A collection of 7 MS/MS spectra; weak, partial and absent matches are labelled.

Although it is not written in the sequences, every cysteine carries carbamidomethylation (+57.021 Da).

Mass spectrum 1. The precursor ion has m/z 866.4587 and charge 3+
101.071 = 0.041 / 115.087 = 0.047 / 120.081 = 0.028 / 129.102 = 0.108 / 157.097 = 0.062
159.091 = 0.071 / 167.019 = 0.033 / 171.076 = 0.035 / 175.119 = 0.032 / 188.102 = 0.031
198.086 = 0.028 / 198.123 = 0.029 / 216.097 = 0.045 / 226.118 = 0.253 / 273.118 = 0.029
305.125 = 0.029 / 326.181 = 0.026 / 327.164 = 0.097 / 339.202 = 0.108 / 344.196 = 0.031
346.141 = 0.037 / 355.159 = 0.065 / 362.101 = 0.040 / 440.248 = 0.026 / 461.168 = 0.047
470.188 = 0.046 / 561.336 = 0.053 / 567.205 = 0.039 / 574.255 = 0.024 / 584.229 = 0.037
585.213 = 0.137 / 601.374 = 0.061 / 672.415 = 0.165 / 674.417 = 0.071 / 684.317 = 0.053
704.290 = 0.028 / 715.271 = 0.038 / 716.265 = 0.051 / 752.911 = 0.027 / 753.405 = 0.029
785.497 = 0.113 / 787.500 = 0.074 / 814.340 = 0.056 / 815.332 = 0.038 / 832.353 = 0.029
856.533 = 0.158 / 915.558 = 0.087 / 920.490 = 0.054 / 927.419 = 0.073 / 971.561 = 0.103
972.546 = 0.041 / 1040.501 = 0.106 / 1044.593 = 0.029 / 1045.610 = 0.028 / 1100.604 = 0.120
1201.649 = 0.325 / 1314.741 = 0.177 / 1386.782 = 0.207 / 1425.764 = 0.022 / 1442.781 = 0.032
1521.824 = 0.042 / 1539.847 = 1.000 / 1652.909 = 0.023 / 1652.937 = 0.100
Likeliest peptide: QSGVDDMVLLPQITEDAIAANLRK (very strong, 99%)
Labelled peaks:
101.071 = 0.041 [a1] / 115.087 = 0.047 [none] / 120.081 = 0.028 [none] / 129.102 = 0.108 [y1-H2O] / 157.097 = 0.062 [internal GV]
159.091 = 0.071 [none] / 167.019 = 0.033 [none] / 171.076 = 0.035 [none] / 175.119 = 0.032 [none] / 188.102 = 0.031 [a2]
198.086 = 0.028 [b2-H2O] / 198.123 = 0.029 [internal PQ-CO] / 216.097 = 0.045 [b2] / 226.118 = 0.253 [internal PQ] / 273.118 = 0.029 [b3]
305.125 = 0.029 [none] / 326.181 = 0.026 [none] / 327.164 = 0.097 [none] / 339.202 = 0.108 [internal LPQ] / 344.196 = 0.031 [none]
346.141 = 0.037 [internal DMV] / 355.159 = 0.065 [b4-NH3] / 362.101 = 0.040 [internal DDM] / 440.248 = 0.026 [internal PQIT] / 461.168 = 0.047 [internal VDDM]
470.188 = 0.046 [b5-NH3] / 561.336 = 0.053 [none] / 567.205 = 0.039 [none] / 574.255 = 0.024 [none] / 584.229 = 0.037 [b6-H2O]
585.213 = 0.137 [b6-NH3] / 601.374 = 0.061 [y5] / 672.415 = 0.165 [y6] / 674.417 = 0.071 [none] / 684.317 = 0.053 [internal PQITED]
704.290 = 0.028 [none] / 715.271 = 0.038 [b7-H2O] / 716.265 = 0.051 [none] / 752.911 = 0.027 [none] / 753.405 = 0.029 [none]
785.497 = 0.113 [y7] / 787.500 = 0.074 [none] / 814.340 = 0.056 [b8-H2O] / 815.332 = 0.038 [none] / 832.353 = 0.029 [b8]
856.533 = 0.158 [y8] / 915.558 = 0.087 [none] / 920.490 = 0.054 [none] / 927.419 = 0.073 [b9-H2O] / 971.561 = 0.103 [y9]
972.546 = 0.041 [none] / 1040.501 = 0.106 [b10-H2O] / 1044.593 = 0.029 [none] / 1045.610 = 0.028 [none] / 1100.604 = 0.120 [y10]
1201.649 = 0.325 [y11] / 1314.741 = 0.177 [y12] / 1386.782 = 0.207 [none] / 1425.764 = 0.022 [y13-NH3] / 1442.781 = 0.032 [y13]
1521.824 = 0.042 [y14-H2O] / 1539.847 = 1.000 [y14] / 1652.909 = 0.023 [none] / 1652.937 = 0.100 [y15]

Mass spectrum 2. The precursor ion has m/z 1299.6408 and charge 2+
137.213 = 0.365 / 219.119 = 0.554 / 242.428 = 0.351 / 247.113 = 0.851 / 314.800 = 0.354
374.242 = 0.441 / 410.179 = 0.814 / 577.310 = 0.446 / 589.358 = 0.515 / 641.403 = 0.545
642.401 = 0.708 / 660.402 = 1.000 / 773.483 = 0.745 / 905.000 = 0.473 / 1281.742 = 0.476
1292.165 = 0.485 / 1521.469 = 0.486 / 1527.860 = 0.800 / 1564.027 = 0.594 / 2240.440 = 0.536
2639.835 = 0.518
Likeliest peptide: M(ox)VYSTCSLNPIEDEAVIASLLEK (weak, 60%)
Labelled peaks:
137.213 = 0.365 [none] / 219.119 = 0.554 [a2] / 242.428 = 0.351 [none] / 247.113 = 0.851 [b2] / 314.800 = 0.354 [none]
374.242 = 0.441 [none] / 410.179 = 0.814 [b3] / 577.310 = 0.446 [none] / 589.358 = 0.515 [y5] / 641.403 = 0.545 [none]
642.401 = 0.708 [none] / 660.402 = 1.000 [y6] / 773.483 = 0.745 [y7] / 905.000 = 0.473 [none] / 1281.742 = 0.476 [none]
1292.165 = 0.485 [none] / 1521.469 = 0.486 [none] / 1527.860 = 0.800 [none] / 1564.027 = 0.594 [none] / 2240.440 = 0.536 [none]
2639.835 = 0.518 [none]

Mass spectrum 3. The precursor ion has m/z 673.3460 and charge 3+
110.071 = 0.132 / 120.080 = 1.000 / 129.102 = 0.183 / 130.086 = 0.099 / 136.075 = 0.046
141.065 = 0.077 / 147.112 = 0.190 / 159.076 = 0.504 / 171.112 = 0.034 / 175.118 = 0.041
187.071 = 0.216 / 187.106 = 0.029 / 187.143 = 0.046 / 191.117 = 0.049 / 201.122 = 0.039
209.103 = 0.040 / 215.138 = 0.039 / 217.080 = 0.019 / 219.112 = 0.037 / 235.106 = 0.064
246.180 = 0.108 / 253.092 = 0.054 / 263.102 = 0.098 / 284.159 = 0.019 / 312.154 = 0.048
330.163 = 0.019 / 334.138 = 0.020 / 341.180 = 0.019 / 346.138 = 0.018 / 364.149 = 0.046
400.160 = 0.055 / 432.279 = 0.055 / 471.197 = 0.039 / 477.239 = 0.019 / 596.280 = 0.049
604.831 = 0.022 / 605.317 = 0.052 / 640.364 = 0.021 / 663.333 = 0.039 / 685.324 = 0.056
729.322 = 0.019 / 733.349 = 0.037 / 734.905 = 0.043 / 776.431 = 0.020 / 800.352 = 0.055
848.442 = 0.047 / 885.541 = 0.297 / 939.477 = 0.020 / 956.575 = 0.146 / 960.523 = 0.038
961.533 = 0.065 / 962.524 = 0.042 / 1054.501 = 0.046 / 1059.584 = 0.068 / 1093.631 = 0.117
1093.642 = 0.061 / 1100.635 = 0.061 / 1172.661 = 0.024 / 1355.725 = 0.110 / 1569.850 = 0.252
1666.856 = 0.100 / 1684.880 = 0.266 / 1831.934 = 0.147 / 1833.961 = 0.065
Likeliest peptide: DAFDTLFDHAPDKLSVVK (very strong, 99%)
Labelled peaks:
110.071 = 0.132 [H immonium] / 120.080 = 1.000 [F immonium] / 129.102 = 0.183 [y1-H2O] / 130.086 = 0.099 [y1-NH3] / 136.075 = 0.046 [none]
141.065 = 0.077 [none] / 147.112 = 0.190 [y1] / 159.076 = 0.504 [a2] / 171.112 = 0.034 [none] / 175.118 = 0.041 [none]
187.071 = 0.216 [b2] / 187.106 = 0.029 [internal SV] / 187.143 = 0.046 [internal TL-CO] / 191.117 = 0.049 [internal AF-CO] / 201.122 = 0.039 [internal LS]
209.103 = 0.040 [internal HA] / 215.138 = 0.039 [internal TL] / 217.080 = 0.019 [internal DT] / 219.112 = 0.037 [internal AF] / 235.106 = 0.064 [internal FD-CO]
246.180 = 0.108 [y2] / 253.092 = 0.054 [internal DH] / 263.102 = 0.098 [internal FD] / 284.159 = 0.019 [none] / 312.154 = 0.048 [internal DTL-H2O]
330.163 = 0.019 [internal DTL] / 334.138 = 0.020 [b3] / 341.180 = 0.019 [internal PDK] / 346.138 = 0.018 [internal FDT-H2O] / 364.149 = 0.046 [internal FDT]
400.160 = 0.055 [internal FDH] / 432.279 = 0.055 [y4] / 471.197 = 0.039 [internal FDHA] / 477.239 = 0.019 [none] / 596.280 = 0.049 [none]
604.831 = 0.022 [y11²⁺] / 605.317 = 0.052 [none] / 640.364 = 0.021 [internal PDKLSV] / 663.333 = 0.039 [none] / 685.324 = 0.056 [none]
729.322 = 0.019 [none] / 733.349 = 0.037 [none] / 734.905 = 0.043 [y13²⁺] / 776.431 = 0.020 [y14-H2O²⁺] / 800.352 = 0.055 [none]
848.442 = 0.047 [none] / 885.541 = 0.297 [y8] / 939.477 = 0.020 [none] / 956.575 = 0.146 [y9] / 960.523 = 0.038 [none]
961.533 = 0.065 [none] / 962.524 = 0.042 [none] / 1054.501 = 0.046 [none] / 1059.584 = 0.068 [none] / 1093.631 = 0.117 [none]
1093.642 = 0.061 [y10] / 1100.635 = 0.061 [none] / 1172.661 = 0.024 [none] / 1355.725 = 0.110 [y12] / 1569.850 = 0.252 [y14]
1666.856 = 0.100 [y15-H2O] / 1684.880 = 0.266 [y15] / 1831.934 = 0.147 [y16] / 1833.961 = 0.065 [none]

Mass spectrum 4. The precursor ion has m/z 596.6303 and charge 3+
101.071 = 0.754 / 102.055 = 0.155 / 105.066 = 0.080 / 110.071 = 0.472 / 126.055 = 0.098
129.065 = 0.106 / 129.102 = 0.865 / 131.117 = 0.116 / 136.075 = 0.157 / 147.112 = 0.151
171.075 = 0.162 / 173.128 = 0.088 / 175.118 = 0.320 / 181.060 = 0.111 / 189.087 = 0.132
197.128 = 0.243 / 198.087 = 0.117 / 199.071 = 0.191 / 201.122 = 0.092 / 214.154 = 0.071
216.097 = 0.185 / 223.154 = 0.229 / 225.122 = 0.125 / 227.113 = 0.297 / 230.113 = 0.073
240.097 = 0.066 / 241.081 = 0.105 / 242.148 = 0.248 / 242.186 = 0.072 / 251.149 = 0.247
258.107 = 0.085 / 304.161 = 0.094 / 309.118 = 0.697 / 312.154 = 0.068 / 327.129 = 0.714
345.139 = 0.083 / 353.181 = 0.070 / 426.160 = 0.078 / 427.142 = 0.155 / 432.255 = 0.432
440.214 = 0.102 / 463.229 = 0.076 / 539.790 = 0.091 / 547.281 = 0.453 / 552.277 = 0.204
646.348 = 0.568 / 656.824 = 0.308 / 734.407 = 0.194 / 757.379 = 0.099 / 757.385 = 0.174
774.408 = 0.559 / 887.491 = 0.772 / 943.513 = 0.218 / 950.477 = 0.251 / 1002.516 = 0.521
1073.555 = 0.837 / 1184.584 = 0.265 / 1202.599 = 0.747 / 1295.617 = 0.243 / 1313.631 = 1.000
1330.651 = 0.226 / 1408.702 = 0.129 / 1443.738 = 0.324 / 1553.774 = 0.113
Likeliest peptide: ESQLQEADLQVDKER (very strong, 99%)
Labelled peaks:
101.071 = 0.754 [Q immonium] / 102.055 = 0.155 [a1] / 105.066 = 0.080 [none] / 110.071 = 0.472 [none] / 126.055 = 0.098 [none]
129.065 = 0.106 [none] / 129.102 = 0.865 [none] / 131.117 = 0.116 [none] / 136.075 = 0.157 [none] / 147.112 = 0.151 [none]
171.075 = 0.162 [none] / 173.128 = 0.088 [none] / 175.118 = 0.320 [y1] / 181.060 = 0.111 [none] / 189.087 = 0.132 [a2]
197.128 = 0.243 [none] / 198.087 = 0.117 [internal SQ-H2O] / 199.071 = 0.191 [b2-H2O] / 201.122 = 0.092 [none] / 214.154 = 0.071 [internal QL-CO]
216.097 = 0.185 [internal SQ] / 223.154 = 0.229 [none] / 225.122 = 0.125 [none] / 227.113 = 0.297 [none] / 230.113 = 0.073 [internal QE-CO]
240.097 = 0.066 [internal QE-H2O] / 241.081 = 0.105 [none] / 242.148 = 0.248 [internal QL] / 242.186 = 0.072 [none] / 251.149 = 0.247 [none]
258.107 = 0.085 [internal QE] / 304.161 = 0.094 [y2] / 309.118 = 0.697 [none] / 312.154 = 0.068 [none] / 327.129 = 0.714 [b3-H2O]
345.139 = 0.083 [b3] / 353.181 = 0.070 [none] / 426.160 = 0.078 [none] / 427.142 = 0.155 [none] / 432.255 = 0.432 [y3]
440.214 = 0.102 [b4-H2O] / 463.229 = 0.076 [none] / 539.790 = 0.091 [none] / 547.281 = 0.453 [y4] / 552.277 = 0.204 [none]
646.348 = 0.568 [y5] / 656.824 = 0.308 [y11-H2O²⁺] / 734.407 = 0.194 [none] / 757.379 = 0.099 [none] / 757.385 = 0.174 [y6-NH3]
774.408 = 0.559 [y6] / 887.491 = 0.772 [y7] / 943.513 = 0.218 [none] / 950.477 = 0.251 [none] / 1002.516 = 0.521 [y8]
1073.555 = 0.837 [y9] / 1184.584 = 0.265 [y10-H2O] / 1202.599 = 0.747 [y10] / 1295.617 = 0.243 [none] / 1313.631 = 1.000 [y11-NH3]
1330.651 = 0.226 [y11] / 1408.702 = 0.129 [none] / 1443.738 = 0.324 [y12] / 1553.774 = 0.113 [y13-H2O]

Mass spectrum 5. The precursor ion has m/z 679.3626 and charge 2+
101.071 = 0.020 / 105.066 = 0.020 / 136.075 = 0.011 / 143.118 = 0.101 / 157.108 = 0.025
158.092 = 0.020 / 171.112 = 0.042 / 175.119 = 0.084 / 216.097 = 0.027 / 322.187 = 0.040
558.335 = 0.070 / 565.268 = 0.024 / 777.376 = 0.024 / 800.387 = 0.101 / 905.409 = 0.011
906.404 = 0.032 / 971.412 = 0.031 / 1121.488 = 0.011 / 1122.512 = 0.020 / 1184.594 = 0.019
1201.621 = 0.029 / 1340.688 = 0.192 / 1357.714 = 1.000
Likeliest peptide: RQKEEELQAAR (strong, 90%)
Labelled peaks:
101.071 = 0.020 [Q immonium] / 105.066 = 0.020 [none] / 136.075 = 0.011 [none] / 143.118 = 0.101 [none] / 157.108 = 0.025 [y1-H2O]
158.092 = 0.020 [y1-NH3] / 171.112 = 0.042 [none] / 175.119 = 0.084 [y1] / 216.097 = 0.027 [none] / 322.187 = 0.040 [none]
558.335 = 0.070 [y5] / 565.268 = 0.024 [none] / 777.376 = 0.024 [none] / 800.387 = 0.101 [b6] / 905.409 = 0.011 [none]
906.404 = 0.032 [none] / 971.412 = 0.031 [none] / 1121.488 = 0.011 [none] / 1122.512 = 0.020 [none] / 1184.594 = 0.019 [y10-NH3]
1201.621 = 0.029 [y10] / 1340.688 = 0.192 [none] / 1357.714 = 1.000 [precursor]

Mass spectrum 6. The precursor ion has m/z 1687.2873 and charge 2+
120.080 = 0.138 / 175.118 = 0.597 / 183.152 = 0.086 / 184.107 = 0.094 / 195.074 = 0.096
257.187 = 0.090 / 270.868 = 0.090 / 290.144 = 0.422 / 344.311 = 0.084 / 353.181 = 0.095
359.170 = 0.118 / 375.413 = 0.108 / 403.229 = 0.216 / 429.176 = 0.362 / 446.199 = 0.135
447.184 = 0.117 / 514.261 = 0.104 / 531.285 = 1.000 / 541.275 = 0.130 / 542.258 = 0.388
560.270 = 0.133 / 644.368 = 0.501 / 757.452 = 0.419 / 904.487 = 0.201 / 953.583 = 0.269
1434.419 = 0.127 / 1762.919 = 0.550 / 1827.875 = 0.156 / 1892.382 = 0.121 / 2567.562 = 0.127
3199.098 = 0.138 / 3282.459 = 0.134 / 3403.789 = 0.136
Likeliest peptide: QTFSISSMSENGYDPQQNLNDLM(ox)LLQLDR (strong, 85%); alternatively QTFSISSM(ox)SENGYDPQQNLNDLMLLQLDR (very weak, 5%)
The doubt is over which residue is modified.
Labelled peaks (best match):
120.080 = 0.138 [F immonium] / 175.118 = 0.597 [y1] / 183.152 = 0.086 [none] / 184.107 = 0.094 [none] / 195.074 = 0.096 [none]
257.187 = 0.090 [none] / 270.868 = 0.090 [none] / 290.144 = 0.422 [y2] / 344.311 = 0.084 [none] / 353.181 = 0.095 [none]
359.170 = 0.118 [b3-H2O] / 375.413 = 0.108 [none] / 403.229 = 0.216 [y3] / 429.176 = 0.362 [none] / 446.199 = 0.135 [b4-H2O]
447.184 = 0.117 [b4-NH3] / 514.261 = 0.104 [y4-NH3] / 531.285 = 1.000 [y4] / 541.275 = 0.130 [none] / 542.258 = 0.388 [none]
560.270 = 0.133 [b5-NH3] / 644.368 = 0.501 [y5] / 757.452 = 0.419 [y6] / 904.487 = 0.201 [y7] / 953.583 = 0.269 [none]
1434.419 = 0.127 [none] / 1762.919 = 0.550 [none] / 1827.875 = 0.156 [none] / 1892.382 = 0.121 [none] / 2567.562 = 0.127 [none]
3199.098 = 0.138 [none] / 3282.459 = 0.134 [none] / 3403.789 = 0.136 [none]

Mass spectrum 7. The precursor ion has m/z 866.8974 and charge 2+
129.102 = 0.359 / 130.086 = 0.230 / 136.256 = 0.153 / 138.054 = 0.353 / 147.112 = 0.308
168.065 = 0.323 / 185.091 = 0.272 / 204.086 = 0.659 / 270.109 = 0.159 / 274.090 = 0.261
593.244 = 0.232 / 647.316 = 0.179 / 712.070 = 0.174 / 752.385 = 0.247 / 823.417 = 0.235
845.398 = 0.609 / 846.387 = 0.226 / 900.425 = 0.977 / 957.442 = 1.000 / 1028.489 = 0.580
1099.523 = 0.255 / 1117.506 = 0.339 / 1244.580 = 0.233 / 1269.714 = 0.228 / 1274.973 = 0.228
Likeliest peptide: ADTTTGSAAGPPLSEDDK (strong, 90%)
Labelled peaks:
129.102 = 0.359 [y1-H2O] / 130.086 = 0.230 [y1-NH3] / 136.256 = 0.153 [none] / 138.054 = 0.353 [none] / 147.112 = 0.308 [y1]
168.065 = 0.323 [none] / 185.091 = 0.272 [none] / 204.086 = 0.659 [none] / 270.109 = 0.159 [b3-H2O] / 274.090 = 0.261 [none]
593.244 = 0.232 [y5] / 647.316 = 0.179 [none] / 712.070 = 0.174 [none] / 752.385 = 0.247 [none] / 823.417 = 0.235 [none]
845.398 = 0.609 [none] / 846.387 = 0.226 [none] / 900.425 = 0.977 [y8] / 957.442 = 1.000 [y9] / 1028.489 = 0.580 [y10]
1099.523 = 0.255 [y11] / 1117.506 = 0.339 [none] / 1244.580 = 0.233 [none] / 1269.714 = 0.228 [none] / 1274.973 = 0.228 [none]

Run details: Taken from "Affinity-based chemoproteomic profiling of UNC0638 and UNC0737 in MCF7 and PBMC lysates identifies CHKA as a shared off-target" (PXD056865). The sample under study is from Homo sapiens. Digest: trypsin. Tandem mass spectra were obtained on Q Exactive. Peaks come from MaxQuant's processed lists, in which most multiply charged fragments are given as 1+.